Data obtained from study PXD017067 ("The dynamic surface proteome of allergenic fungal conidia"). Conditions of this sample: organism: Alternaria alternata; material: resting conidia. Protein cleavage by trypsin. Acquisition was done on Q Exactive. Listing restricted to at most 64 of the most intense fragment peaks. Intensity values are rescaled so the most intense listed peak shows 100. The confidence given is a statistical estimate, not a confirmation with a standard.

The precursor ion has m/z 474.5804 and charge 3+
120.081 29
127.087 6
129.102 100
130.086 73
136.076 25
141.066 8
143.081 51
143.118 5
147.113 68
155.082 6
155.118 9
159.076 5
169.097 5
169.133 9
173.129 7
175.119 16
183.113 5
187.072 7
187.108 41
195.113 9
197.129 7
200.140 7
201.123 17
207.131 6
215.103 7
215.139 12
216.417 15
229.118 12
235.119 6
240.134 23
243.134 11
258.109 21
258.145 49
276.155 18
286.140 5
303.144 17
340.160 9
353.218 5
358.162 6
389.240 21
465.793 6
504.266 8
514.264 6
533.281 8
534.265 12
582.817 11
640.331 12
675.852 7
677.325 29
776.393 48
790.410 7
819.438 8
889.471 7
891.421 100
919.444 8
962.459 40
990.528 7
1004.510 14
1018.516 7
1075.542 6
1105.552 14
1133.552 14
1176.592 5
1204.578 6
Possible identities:
* AADVYRIEDLEK | near certain
Modifications: none
Theoretical neutral mass: 1420.7198 Da
Mass error: -0.3 ppm
Intensity explained: 44%
Order taken from the database: Y5-E8
Peaks accounted for:
120.081 29 unknown
127.087 6 unknown
129.102 100 y1-H2O
130.086 73 y1-NH3
136.076 25 Imm-Y
141.066 8 unknown
143.081 51 b2
143.118 5 unknown
147.113 68 y1
155.082 6 unknown
155.118 9 unknown
159.076 5 unknown
169.097 5 unknown
169.133 9 unknown
173.129 7 unknown
175.119 16 unknown
183.113 5 unknown
187.072 7 unknown
187.108 41 unknown
195.113 9 unknown
197.129 7 unknown
200.140 7 unknown
201.123 17 unknown
207.131 6 unknown
215.103 7 unknown
215.139 12 unknown
216.417 15 unknown
229.118 12 unknown
235.119 6 unknown
240.134 23 unknown
243.134 11 unknown
258.109 21 b3
258.145 49 y2-H2O
276.155 18 y2
286.140 5 internal ADV
303.144 17 unknown
340.160 9 unknown
353.218 5 unknown
358.162 6 internal IED
389.240 21 y3
465.793 6 unknown
504.266 8 y4
514.264 6 internal RIED
533.281 8 y8++
534.265 12 internal DVYR
582.817 11 y9++
640.331 12 y10++
675.852 7 y11++
677.325 29 unknown
776.393 48 unknown
790.410 7 unknown
819.438 8 unknown
889.471 7 unknown
891.421 100 unknown
919.444 8 unknown
962.459 40 unknown
990.528 7 unknown
1004.510 14 unknown
1018.516 7 unknown
1075.542 6 unknown
1105.552 14 unknown
1133.552 14 unknown
1176.592 5 unknown
1204.578 6 unknown